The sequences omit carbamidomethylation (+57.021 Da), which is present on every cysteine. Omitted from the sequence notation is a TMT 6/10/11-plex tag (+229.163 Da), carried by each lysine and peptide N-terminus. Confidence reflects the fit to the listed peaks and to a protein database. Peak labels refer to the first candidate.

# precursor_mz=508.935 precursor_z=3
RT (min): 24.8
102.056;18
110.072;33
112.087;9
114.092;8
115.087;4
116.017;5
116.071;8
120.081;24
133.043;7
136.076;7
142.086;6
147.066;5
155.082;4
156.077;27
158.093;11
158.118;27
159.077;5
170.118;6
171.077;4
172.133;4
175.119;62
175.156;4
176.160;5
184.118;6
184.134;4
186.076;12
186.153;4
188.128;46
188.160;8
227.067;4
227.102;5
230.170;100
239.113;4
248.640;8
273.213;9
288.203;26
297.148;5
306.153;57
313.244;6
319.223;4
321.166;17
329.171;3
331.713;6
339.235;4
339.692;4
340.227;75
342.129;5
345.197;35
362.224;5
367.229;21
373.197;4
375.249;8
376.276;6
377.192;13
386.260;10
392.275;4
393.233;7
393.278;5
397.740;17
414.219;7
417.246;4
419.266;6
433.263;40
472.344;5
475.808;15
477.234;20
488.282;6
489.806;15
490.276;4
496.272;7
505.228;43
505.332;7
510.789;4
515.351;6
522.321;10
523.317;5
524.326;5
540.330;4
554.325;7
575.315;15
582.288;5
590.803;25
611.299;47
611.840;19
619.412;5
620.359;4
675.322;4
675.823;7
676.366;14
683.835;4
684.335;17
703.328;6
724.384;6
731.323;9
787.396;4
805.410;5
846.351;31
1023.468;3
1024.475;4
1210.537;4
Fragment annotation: 102.056 = imm(E) | 112.087 = imm(R-17) | 120.081 = imm(F) | 133.043 = imm(C(cam)) | 158.093 = y1-17 | 175.119 = y1 | 230.170 = tag ion | 331.713 = y3-17^2+ | 340.227 = y3^2+ | 342.129 = int. PED | 345.197 = b1 | 397.740 = y4^2+ | 477.234 = a2 | 505.228 = b2 | 510.789 = y6^2+ | 515.351 = y2-17 | 582.288 = y7-17^2+ | 590.803 = y7^2+ | 620.359 = int. DFK | 703.328 = a4 | 731.323 = b4 | 846.351 = b5
Proposed peptides:
  DCPEDFKR (very likely)
Intensity explained: 40% | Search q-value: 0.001 | Measured neutral mass: 1523.783 Da | Stretches of unproven order: P3-E4, F6-K7

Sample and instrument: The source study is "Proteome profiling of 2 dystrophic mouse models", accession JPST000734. The sample was sourced from Mus musculus. Sample conditions: strain: C57BL/6 background; material: tibialis anterior muscle; health: mixed: healthy and Duchenne muscular dystrophy models; multiplexed genotypes: wild type, mdx, mdx52 (3 mice each); fraction: IEF fraction 47. Proteins were digested with trypsin. MS instrument: Q Exactive | fragmentation: HCD.